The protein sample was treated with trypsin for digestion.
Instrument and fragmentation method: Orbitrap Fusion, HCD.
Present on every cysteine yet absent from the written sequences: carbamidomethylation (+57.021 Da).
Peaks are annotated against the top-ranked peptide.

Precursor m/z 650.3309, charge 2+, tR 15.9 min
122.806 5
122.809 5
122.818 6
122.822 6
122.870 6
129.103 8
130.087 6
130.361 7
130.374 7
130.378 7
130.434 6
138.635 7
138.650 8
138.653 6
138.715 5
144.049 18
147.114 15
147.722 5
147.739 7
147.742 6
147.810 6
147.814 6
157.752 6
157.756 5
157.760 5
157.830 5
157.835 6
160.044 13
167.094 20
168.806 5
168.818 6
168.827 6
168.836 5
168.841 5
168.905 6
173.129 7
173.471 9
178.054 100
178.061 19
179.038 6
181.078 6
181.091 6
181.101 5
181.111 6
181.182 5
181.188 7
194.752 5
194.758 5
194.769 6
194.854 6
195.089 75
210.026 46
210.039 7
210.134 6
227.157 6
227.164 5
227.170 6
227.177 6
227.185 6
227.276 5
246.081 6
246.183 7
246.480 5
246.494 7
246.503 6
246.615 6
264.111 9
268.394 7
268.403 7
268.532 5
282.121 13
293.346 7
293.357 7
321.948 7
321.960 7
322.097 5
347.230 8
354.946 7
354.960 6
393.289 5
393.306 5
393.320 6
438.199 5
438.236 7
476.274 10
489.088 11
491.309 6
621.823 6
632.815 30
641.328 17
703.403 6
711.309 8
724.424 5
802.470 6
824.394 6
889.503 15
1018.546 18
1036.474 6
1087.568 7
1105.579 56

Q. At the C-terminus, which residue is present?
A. K (lysine).

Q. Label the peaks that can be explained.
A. y(1) +K at 147.114; y(2) +V at 246.183; y(3) +T at 347.230; y(4) +E at 476.274; y(6) +NI at 703.403; y(7) +V at 802.470; y(8) +S at 889.503; y(9) +E at 1018.546; y(10) +S at 1105.579; y(11)(2+) +H at 621.823; b(2) +GH at 195.089; b(3) +S at 282.121; b(7) at 711.309; b(8) +I at 824.394; y(1)-H2O at 129.103; y(1)-NH3 at 130.087; y(10)-H2O at 1087.568; b(3)-H2O at 264.111; b(10)-H2O at 1036.474; a(2) at 167.094; precursor-H2O(2+) at 641.328

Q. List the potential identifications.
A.
  GHSESVNIETVK 99%

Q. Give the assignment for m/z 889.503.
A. The ion at m/z 889.503 is y(8), corresponding to the last 8 residues (SVNIETVK), charge 1+.

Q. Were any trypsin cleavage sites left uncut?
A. Zero.

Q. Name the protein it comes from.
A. Aspartate-semialdehyde dehydrogenase (asd, Q1Q2L9, Kuenenia stuttgartiensis), residues 255 to 266.

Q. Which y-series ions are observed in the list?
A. y1, y2, y3, y4, y6, y7, y8, y9, y10 and y11.